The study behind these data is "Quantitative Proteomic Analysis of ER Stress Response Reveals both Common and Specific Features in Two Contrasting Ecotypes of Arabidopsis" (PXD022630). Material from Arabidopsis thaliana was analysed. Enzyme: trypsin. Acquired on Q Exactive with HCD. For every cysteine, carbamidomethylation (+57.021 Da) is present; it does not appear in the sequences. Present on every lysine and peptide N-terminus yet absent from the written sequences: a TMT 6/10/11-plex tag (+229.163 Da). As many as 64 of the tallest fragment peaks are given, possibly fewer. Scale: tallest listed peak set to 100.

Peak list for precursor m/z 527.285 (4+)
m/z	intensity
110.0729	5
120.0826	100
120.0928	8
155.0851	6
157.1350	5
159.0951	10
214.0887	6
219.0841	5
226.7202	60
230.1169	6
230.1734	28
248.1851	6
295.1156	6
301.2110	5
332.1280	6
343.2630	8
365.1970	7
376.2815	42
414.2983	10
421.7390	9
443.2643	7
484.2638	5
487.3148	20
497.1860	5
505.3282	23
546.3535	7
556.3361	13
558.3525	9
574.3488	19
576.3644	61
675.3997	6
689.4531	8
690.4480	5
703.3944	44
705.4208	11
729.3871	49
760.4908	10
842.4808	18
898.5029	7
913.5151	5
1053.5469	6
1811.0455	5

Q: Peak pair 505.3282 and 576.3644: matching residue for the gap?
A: Difference 71.0362, in line with alanine (A) (residue mass 71.0371).

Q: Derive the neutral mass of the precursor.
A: 2105.111 Da, the result of (m/z minus 1.00728) times 4.

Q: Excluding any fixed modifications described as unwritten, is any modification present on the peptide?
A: Yes, the peptide is modified: oxidation on M10.

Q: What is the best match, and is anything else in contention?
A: LSGSEFDSFM(+15.99)AIAEK
How sure: confident, 99%

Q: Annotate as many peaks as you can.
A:
- y1, 376.28
- y2, 505.33
- y3, 576.36
- y4, 689.45
- y5, 760.49
- b1, 343.26
- b3, 487.31
- b4, 574.35
- b5, 703.39
- y3-H2O, 558.35
- b4-H2O, 556.34
- a4, 546.35
- a5, 675.40
- internal M(+15.99)A, 219.08
- internal FM(+15.99), 295.12
- internal DSFM(+15.99), 497.19
- imm F, 120.08
- whole tag, 230.17
- y4 iso1, 690.45

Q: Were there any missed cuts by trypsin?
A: It has none.

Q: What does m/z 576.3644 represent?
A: m/z 576.3644 represents y3, namely the last 3 residues (AEK), charge 1+.